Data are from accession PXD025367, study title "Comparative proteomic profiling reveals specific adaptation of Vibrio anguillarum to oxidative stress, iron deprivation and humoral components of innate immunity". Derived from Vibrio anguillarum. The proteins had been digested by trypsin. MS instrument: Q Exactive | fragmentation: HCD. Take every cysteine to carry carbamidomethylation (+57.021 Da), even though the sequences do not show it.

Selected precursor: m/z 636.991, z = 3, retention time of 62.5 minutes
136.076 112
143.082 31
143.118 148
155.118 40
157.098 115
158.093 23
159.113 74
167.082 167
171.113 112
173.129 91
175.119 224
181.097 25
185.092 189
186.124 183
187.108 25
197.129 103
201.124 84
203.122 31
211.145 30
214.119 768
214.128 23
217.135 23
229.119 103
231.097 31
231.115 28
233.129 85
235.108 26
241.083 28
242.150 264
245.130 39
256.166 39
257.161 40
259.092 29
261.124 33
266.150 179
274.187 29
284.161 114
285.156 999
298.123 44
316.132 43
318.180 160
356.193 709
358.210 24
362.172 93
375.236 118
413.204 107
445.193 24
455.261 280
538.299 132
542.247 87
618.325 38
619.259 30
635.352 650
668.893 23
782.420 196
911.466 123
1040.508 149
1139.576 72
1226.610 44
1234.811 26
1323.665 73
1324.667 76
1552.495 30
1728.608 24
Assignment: [Carbamyl]-GIAAVMPSVEEFPYTVR, probability 90%
Molecular formula: C86H133N21O26S
Matched intensity: 95%
Bonds covered: 15 of 16
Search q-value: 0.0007
From protein: Polyribonucleotide nucleotidyltransferase (pnp, A0ABR9Z6Z0)
Organism: Vibrio anguillarum
Residues the ladder does not order: G1-I2
Ion assignments: 136.076 = Imm-Y | 143.082 = internal-AA | 143.118 = internal-AV-CO | 157.098 = internal-PS-CO | 158.093 = y1-NH3 | 159.113 = internal-SV-CO | 167.082 = internal-PS-H2O | 171.113 = internal-AV | 173.129 = internal-TV-CO | 175.119 = y1 | 185.092 = internal-PS | 186.124 = a2 | 187.108 = internal-SV | 201.124 = internal-TV | 203.122 = internal-VM-CO | 214.119 = b2 | 217.135 = internal-FP-CO | 229.119 = internal-VE | 231.097 = internal-EE-CO | 231.115 = internal-VM | 233.129 = internal-PY-CO | 241.083 = internal-EE-H2O | 242.150 = internal-AAV | 245.130 = internal-FP | 256.166 = internal-IAA | 257.161 = a3 | 259.092 = internal-EE | 261.124 = internal-PY | 266.150 = internal-PSV-H2O | 274.187 = y2 | 284.161 = internal-PSV | 285.156 = b3 | 298.123 = internal-MPS-H2O | 316.132 = internal-MPS | 318.180 = y5++ | 356.193 = b4 | 358.210 = y3-NH3 | 362.172 = internal-PYT | 375.236 = y3 | 413.204 = internal-PSVE | 445.193 = internal-SVEE | 455.261 = b5 | 538.299 = y4 | 542.247 = internal-PSVEE | 618.325 = y5-NH3 | 635.352 = y5 | 782.420 = y6 | 911.466 = y7 | 1040.508 = y8 | 1139.576 = y9 | 1226.610 = y10 | 1323.665 = y11 | 1324.667 = y11 isotope